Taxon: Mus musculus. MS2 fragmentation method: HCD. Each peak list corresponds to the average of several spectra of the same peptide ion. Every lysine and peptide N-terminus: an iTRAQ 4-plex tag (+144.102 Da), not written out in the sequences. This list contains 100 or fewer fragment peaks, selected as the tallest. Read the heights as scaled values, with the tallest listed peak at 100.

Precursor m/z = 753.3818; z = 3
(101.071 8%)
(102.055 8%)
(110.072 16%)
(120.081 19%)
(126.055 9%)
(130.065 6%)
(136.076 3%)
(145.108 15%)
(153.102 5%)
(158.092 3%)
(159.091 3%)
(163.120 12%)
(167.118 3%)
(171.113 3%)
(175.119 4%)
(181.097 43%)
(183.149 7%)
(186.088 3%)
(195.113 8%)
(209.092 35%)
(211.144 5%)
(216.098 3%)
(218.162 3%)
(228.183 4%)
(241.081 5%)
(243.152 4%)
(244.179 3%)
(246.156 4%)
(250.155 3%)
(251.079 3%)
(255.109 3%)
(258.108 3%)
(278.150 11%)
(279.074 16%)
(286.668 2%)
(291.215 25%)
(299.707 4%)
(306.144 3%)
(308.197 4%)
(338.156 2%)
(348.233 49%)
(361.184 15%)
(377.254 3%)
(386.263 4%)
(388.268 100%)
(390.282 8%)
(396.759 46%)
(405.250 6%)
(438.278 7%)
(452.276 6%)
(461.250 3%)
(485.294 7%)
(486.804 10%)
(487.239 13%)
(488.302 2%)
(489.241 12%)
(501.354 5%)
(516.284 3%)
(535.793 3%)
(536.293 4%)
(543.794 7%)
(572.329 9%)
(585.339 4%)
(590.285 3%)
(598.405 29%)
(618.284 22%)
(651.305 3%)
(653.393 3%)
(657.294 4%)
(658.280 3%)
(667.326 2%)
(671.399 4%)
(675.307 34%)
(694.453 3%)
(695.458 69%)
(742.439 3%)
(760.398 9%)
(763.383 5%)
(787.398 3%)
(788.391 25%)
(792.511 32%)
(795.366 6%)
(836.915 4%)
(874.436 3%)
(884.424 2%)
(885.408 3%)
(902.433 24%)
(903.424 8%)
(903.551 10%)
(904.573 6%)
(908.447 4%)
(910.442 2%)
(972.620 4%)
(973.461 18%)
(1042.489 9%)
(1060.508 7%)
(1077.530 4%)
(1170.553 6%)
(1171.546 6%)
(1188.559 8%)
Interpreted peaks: y1 (291.22), y2 (388.27), y3 (501.35), y4 (598.41), y4++ (299.71), y5 (695.46), y5++ (348.23), y6 (792.51), y6++ (396.76), y8++ (535.79), b1 (246.16), b2 (361.18), b3 (489.24), b4 (618.28), b5 (675.31), b6 (788.39), b7 (902.43), b9 (1060.51), b10 (1188.56), y7-H3PO4++ (438.28), y8-H3PO4++ (486.80), b5-H2O (657.29), b5-NH3 (658.28), b7-H2O (884.42), b7-NH3 (885.41), b9-H2O (1042.49), b10-H2O (1170.55), b10-NH3 (1171.55), a1 (218.16), a3 (461.25), a4 (590.29), a6 (760.40), a7 (874.44), int. NA-CO (158.09), int. PP-CO (167.12), int. GL (171.11), int. PL-CO (183.15), int. NA (186.09), int. PP (195.11), int. PL (211.14), int. SQ (216.10), int. PT[Phospho]-CO (251.08), int. QE (258.11), int. PT[Phospho] (279.07), int. PPL (308.20), int. PPPL (405.25), Q immonium (101.07), E immonium (102.06), whole tag (145.11), y8++ M+1 (536.29), b7 M+1 (903.42)
Peptide: TDQEGLNASQPT[Phospho]PPPLPK
Conf.: 99%
Modifications: phosphorylation on T12
Elemental formula: C90[13C]6H157N24[15N]2O34P
Share of listed intensity explained: 67%
Source protein: Inactive tyrosine-protein kinase PEAK1 (Peak1, Q69Z38)
Position in protein: 1130-1147
Species: Mus musculus
Order taken from the database: A8-S9, P11-T12